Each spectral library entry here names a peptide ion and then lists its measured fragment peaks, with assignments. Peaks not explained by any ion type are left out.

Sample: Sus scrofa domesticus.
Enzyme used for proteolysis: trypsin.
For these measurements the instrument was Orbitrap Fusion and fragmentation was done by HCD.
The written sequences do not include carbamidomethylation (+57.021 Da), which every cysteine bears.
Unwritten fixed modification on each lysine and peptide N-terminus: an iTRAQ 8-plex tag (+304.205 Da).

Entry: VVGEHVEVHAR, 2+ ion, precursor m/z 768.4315
110.071 [37%] [imm. H]
175.119 [32%] [y1]
366.185 [16%] [y3-NH3]
376.284 [28%] [a1]
383.215 [15%] [y3]
404.276 [100%] [b1]
482.285 [31%] [y4]
503.343 [21%] [b2]
611.331 [16%] [y5]
689.403 [13%] [b4]
710.400 [17%] [y6]
826.461 [13%] [b5]
847.453 [32%] [y7]
1033.513 [67%] [y9]
1054.574 [14%] [b7]
1132.584 [89%] [y10]
ID confidence: 99%

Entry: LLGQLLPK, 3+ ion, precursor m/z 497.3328
274.687 [42%] [y2^2]
305.208 [25%] [tag ion]
390.298 [7%] [a1]
418.293 [56%] [b1]
451.314 [61%] [y1]
530.356 [4%] [y2-H2O]
548.367 [100%] [y2]
688.463 [10%] [a4]
716.457 [76%] [b4]
829.541 [25%] [b5]
ID confidence: 95%

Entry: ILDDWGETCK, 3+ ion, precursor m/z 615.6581
159.091 [100%] [imm. W]
390.298 [9%] [a1]
418.292 [64%] [b1]
451.314 [98%] [y1]
531.381 [14%] [b2]
611.349 [26%] [y2]
712.395 [18%] [y3]
761.431 [56%] [b4]
1004.532 [12%] [b6]
ID confidence: 99%

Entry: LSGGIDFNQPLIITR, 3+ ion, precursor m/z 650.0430
158.093 [4%] [y1-NH3]
175.119 [26%] [y1]
183.149 [16%] [int(PL-CO)]
199.181 [6%] [int(LI-CO)]
211.144 [28%] [int(PL)]
227.176 [4%] [int(LI)]
235.108 [16%] [int(DF-CO)]
243.109 [5%] [int(NQ)]
259.140 [11%] [y2-NH3]
262.118 [7%] [int(FN)]
263.100 [4%] [int(DF)]
276.167 [14%] [y2]
324.228 [17%] [int(PLI)]
343.160 [3%] [int(GGID)]
356.740 [4%] [y6^2]
372.225 [5%] [y3-NH3]
389.251 [23%] [y3]
390.299 [6%] [a1]
411.762 [4%] [y7-H2O^2]
487.316 [6%] [b2-H2O]
502.335 [26%] [y4]
505.324 [12%] [b2]
544.340 [3%] [b3-H2O]
562.346 [11%] [b3]
591.373 [4%] [a4]
615.419 [21%] [y5]
619.367 [55%] [b4]
695.450 [5%] [y6-NH3]
704.457 [10%] [a5]
712.472 [100%] [y6]
732.451 [15%] [b5]
823.508 [13%] [y7-NH3]
840.531 [10%] [y7]
847.478 [65%] [b6]
937.546 [6%] [y8-NH3]
954.574 [10%] [y8]
994.545 [11%] [b7]
1108.589 [6%] [b8]
ID confidence: 99%